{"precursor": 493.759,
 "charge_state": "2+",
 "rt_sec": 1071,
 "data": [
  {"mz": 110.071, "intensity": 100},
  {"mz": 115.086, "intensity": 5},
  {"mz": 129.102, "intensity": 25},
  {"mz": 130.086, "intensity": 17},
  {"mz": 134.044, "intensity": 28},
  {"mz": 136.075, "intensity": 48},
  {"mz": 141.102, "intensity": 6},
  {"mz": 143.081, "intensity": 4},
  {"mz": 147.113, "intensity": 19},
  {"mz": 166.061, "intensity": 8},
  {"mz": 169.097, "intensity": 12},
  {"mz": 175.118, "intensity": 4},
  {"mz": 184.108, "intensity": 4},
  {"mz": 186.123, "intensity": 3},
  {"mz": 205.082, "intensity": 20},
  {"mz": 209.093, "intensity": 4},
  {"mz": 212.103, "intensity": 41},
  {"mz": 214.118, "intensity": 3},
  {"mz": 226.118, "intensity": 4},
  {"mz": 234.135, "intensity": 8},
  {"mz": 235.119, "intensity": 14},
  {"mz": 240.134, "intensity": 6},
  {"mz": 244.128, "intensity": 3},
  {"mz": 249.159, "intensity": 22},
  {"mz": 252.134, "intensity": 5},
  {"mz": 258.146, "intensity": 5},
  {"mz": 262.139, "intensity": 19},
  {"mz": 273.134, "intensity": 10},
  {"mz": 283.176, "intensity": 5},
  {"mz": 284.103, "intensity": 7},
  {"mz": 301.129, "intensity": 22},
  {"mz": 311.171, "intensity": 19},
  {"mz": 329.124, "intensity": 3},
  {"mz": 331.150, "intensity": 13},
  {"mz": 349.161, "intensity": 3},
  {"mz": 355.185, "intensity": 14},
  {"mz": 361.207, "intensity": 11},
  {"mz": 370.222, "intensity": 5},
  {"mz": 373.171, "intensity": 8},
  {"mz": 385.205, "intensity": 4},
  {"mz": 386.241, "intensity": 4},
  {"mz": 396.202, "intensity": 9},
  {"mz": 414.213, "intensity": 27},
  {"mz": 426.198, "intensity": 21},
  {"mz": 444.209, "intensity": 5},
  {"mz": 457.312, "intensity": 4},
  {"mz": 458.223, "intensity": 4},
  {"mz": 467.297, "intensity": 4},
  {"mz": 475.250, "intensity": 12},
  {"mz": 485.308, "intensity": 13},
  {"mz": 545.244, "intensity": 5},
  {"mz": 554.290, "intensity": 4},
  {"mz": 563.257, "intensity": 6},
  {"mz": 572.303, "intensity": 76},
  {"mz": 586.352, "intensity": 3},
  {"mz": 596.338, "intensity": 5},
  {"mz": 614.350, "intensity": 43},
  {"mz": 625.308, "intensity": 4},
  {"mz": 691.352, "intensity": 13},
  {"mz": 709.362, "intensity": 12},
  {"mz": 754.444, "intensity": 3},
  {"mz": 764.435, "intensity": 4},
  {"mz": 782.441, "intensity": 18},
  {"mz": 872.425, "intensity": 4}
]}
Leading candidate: KTVGVEPAAD (confidence 90%)
Chemical formula: C42H71N11O16
Share of listed intensity explained: 18%
Backbone bonds with an ion: 5 of 9
Species: Homo sapiens
Observed mass: 985.503 Da
Assigned peaks:
mz,ion
134.04,y1
205.08,y2
373.17,y4
386.24,b4
457.31,a5
467.30,b5-H2O
485.31,b5
586.35,a6
596.34,b6-H2O
614.35,b6
754.44,a8
764.44,b8-H2O
782.44,b8
Likely co-fragmented peptide: IYHPNVDK (2+, m/z 493.26): y1 147.11, y2 262.14, y3 361.21, b3 414.21, y4 475.25, y5 572.30, b5 625.31, y6 709.36, y7 872.43

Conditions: The biological material was derived from Homo sapiens. Digest: trypsin. Instrument used: LTQ Orbitrap Velos. Fragmentation used: HCD.